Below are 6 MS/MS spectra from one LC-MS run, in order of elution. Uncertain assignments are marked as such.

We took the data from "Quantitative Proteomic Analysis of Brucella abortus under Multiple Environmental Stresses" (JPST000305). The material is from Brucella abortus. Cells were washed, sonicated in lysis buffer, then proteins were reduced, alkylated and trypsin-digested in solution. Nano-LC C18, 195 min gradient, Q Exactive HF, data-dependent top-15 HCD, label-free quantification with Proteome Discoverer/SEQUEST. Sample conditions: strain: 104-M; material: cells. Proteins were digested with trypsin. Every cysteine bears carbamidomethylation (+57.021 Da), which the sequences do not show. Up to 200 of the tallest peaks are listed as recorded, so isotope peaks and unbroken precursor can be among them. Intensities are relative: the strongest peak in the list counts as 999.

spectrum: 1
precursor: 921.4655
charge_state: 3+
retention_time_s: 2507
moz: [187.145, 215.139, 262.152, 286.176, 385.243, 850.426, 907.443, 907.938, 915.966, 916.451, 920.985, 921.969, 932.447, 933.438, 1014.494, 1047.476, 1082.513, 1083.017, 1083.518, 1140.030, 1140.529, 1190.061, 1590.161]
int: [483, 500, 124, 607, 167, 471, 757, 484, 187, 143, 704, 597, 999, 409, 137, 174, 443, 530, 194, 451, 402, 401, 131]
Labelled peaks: 932.447 = y(8) | 907.443 = y(16)++ | 286.176 = b(3) | 1083.017 = y(19)++ M+1 | 215.139 = b(2) | 907.938 = y(16)++ M+1 | 187.145 = a(2) | 850.426 = b(8) | 1140.030 = y(20)++ | 1082.513 = y(19)++ | 1140.529 = y(20)++ M+1 | 1083.518 = y(19)++ M+2 | 915.966 = b(17)++ | 1047.476 = y(9) | 385.243 = b(4) | 262.152 = y(2)
Match: TLAVVDHNVPTSPDRIN[Deamidated]GIQNEESR (fairly confident)
Mass error: +4.2 ppm
Protein's organism: Brucella abortus
Observed mass: 2761.375 Da

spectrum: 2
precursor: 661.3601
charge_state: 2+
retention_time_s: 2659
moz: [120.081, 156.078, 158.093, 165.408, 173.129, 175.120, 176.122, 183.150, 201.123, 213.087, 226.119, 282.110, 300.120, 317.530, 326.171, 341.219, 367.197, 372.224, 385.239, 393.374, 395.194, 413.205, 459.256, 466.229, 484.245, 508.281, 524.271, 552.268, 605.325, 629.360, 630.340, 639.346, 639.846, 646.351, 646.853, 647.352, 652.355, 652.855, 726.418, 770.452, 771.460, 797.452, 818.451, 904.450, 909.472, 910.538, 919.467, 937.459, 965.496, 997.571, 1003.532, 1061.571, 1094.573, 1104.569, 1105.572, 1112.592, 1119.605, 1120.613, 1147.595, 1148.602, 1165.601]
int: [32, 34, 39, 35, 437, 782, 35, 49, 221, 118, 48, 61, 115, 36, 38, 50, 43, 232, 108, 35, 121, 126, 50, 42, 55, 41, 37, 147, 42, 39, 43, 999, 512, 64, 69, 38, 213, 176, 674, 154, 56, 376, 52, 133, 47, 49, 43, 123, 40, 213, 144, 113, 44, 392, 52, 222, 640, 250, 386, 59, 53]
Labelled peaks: none made
Match: no reliable match
Observed mass: 1320.706 Da

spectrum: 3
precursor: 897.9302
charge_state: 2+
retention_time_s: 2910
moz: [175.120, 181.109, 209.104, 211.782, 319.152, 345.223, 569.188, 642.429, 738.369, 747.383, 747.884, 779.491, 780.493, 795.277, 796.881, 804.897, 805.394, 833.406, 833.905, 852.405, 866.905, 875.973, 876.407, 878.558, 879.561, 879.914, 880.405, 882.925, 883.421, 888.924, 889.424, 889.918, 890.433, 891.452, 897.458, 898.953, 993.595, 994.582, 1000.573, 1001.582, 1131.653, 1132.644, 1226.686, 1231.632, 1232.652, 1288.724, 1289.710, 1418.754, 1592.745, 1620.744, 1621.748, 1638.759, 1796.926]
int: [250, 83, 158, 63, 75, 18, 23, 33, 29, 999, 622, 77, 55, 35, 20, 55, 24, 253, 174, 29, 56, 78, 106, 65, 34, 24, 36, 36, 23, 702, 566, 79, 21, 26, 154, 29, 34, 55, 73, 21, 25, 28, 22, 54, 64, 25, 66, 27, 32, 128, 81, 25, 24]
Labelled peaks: none made
Match: unknown
Observed mass: 1793.846 Da

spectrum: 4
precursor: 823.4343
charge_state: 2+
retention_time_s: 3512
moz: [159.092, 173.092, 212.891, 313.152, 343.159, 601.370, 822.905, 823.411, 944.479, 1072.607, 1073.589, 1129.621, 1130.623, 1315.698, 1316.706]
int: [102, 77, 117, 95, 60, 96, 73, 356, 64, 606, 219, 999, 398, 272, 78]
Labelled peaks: 1129.621 = y(11) | 1072.607 = y(10) | 1130.623 = y(11) M+1 | 1315.698 = y(12) | 159.092 = imm W | 601.370 = y(5) | 313.152 = b(4)-H2O | 1316.706 = y(12) M+1 | 173.092 = b(2)
Match: TAGTWGPSSSIALIER (fairly confident)
Mass error: +4.2 ppm
Protein's organism: Brucella abortus
Observed mass: 1644.854 Da

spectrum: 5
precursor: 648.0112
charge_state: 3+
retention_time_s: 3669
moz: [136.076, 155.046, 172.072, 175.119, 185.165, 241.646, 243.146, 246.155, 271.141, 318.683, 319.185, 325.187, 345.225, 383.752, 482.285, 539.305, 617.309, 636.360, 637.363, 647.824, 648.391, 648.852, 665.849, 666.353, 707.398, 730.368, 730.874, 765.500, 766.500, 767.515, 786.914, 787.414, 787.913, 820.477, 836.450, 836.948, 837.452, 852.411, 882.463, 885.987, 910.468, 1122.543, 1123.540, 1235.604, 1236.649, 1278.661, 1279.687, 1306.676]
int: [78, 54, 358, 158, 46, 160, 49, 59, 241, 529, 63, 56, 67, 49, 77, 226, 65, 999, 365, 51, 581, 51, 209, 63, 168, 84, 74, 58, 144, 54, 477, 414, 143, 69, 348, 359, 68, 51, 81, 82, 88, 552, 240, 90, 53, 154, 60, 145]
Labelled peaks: 636.360 = y(6) | 1122.543 = b(10) | 318.683 = y(6)++ | 786.914 = y(14)++ | 787.414 = y(14)++ M+1 | 637.363 = y(6) M+1 | 836.948 = y(15)++ M+1 | 172.072 = b(2) | 836.450 = y(15)++ | 271.141 = b(3) | 1123.540 = b(10) M+1 | 539.305 = y(5) | 665.849 = y(12)++ | 707.398 = y(7) | 241.646 = y(4)++ | 175.119 = y(1) | 1306.676 = b(12) | 787.913 = y(14)++ M+2 | 730.368 = y(13)++ | 885.987 = y(16)++ | 136.076 = imm Y | 482.285 = y(4) | 730.874 = y(13)++ M+1 | 820.477 = y(8) | 837.452 = y(15)++ M+2 | 345.225 = y(3) | 319.185 = y(6)++ M+1 | 666.353 = y(12)++ M+1 | 246.155 = y(2) | 155.046 = b(2)-NH3 | 243.146 = a(3)
Match: GNVVLELYPDLAPGHVAR with a sodium ion in place of a proton (+21.982 Da) (unlocalised) (fairly confident)
Protein's organism: Brucella abortus
Observed mass: 1941.012 Da

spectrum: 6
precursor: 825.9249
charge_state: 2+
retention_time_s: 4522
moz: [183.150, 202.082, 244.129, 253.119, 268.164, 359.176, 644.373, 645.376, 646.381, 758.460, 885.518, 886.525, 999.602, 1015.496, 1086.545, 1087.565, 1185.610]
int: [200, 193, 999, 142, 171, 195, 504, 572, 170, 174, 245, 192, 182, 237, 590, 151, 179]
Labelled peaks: 1086.545 = b(10) | 1015.496 = b(9) | 1185.610 = b(11) | 253.119 = y(2)
Match: DEDFGKPIIAVVNSF (fairly confident)
Mass error: +3.1 ppm
Protein's organism: Brucella abortus
Observed mass: 1649.835 Da